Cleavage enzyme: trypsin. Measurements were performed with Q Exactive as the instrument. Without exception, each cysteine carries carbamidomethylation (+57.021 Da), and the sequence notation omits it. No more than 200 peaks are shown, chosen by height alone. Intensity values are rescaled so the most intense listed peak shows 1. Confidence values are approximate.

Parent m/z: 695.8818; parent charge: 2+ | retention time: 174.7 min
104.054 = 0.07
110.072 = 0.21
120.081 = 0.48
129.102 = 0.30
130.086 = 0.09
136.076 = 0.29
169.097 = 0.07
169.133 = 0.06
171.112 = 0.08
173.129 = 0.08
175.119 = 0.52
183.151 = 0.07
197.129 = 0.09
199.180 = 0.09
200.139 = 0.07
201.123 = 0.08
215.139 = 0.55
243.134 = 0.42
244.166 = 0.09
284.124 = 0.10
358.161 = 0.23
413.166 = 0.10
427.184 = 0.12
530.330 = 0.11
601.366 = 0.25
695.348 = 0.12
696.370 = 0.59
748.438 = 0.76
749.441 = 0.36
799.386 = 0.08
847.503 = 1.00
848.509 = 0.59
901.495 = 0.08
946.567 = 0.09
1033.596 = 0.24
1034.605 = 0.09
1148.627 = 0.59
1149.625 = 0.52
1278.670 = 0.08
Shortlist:
  LEDSVVFALIER (confidence 99%)
Molecular formula: C63H103N15O20; Explained intensity: 71%; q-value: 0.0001; From protein: chorismate mutase (SHCRBa_269_K20_R_240, A0A059Q1G9)
Peak annotations: 847.503 (y7); 748.438 (y6); 848.509 (y7 isotope); 1148.627 (y10); 215.139 (a2); 175.119 (y1); 1149.625 (y10 isotope); 120.081 (imm(F)); 243.134 (b2); 749.441 (y6 isotope); 601.366 (y5); 1033.596 (y9); 358.161 (b3); 427.184 (b4-H2O); 530.330 (y4); 946.567 (y8); 1034.605 (y9 isotope)